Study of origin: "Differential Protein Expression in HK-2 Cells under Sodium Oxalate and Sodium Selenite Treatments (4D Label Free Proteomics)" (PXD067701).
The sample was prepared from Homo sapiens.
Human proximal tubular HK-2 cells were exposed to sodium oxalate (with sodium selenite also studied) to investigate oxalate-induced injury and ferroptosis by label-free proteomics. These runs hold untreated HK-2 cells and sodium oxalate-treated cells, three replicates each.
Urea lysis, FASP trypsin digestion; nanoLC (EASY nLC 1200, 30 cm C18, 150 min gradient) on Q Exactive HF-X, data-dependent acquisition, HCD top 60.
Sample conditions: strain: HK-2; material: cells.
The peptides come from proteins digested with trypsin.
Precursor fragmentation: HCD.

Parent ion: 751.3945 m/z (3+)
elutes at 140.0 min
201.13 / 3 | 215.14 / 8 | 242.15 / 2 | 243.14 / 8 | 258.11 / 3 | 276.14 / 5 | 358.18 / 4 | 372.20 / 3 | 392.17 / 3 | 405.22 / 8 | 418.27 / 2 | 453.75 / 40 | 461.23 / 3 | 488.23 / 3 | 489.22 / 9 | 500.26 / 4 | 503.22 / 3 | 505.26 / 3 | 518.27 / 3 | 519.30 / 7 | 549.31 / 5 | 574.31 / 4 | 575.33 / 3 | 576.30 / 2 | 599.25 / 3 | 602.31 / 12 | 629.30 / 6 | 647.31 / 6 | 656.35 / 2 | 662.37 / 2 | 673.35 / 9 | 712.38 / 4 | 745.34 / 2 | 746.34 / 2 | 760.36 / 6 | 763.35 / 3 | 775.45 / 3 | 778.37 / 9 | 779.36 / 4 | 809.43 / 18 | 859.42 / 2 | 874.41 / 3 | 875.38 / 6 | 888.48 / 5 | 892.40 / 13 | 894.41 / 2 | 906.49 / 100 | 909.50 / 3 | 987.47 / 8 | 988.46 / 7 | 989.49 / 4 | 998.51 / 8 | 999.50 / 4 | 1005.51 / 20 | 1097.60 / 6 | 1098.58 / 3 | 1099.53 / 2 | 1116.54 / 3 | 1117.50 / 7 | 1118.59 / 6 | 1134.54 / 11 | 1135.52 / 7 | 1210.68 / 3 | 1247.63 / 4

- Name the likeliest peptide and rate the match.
  1) ELFQEMNIELVPPYMIASK (confidence 99%)

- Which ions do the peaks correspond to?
  201.13 is y4-17^2; 215.14 is a2; 243.14 is b2; 258.11 is int. QE; 276.14 is int. FQ; 372.20 is b3-18; 392.17 is int. PYM; 405.22 is y7^2; 418.27 is y4; 453.75 is y8^2; 489.22 is int. PPYM; 500.26 is b4-18; 505.26 is int. PYMI; 518.27 is b4; 549.31 is y5; 602.31 is int. PPYMI; 629.30 is b5-18; 647.31 is b5; 673.35 is int. PPYMIA; 712.38 is y6; 809.43 is y7; 875.38 is b7-17; 888.48 is y8-18; 892.40 is b7; 906.49 is y8; 987.47 is b8-18; 988.46 is b8-17; 1005.51 is y17^2; 1117.50 is b9-17; 1134.54 is b9; 1247.63 is b10

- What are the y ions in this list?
  y4, y5, y6, y7, y8 and y17.

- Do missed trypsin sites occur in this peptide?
  Count: 0.

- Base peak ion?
  At m/z 906.49 the ion is y8, which denotes the last 8 residues (PPYMIASK), charge 1+.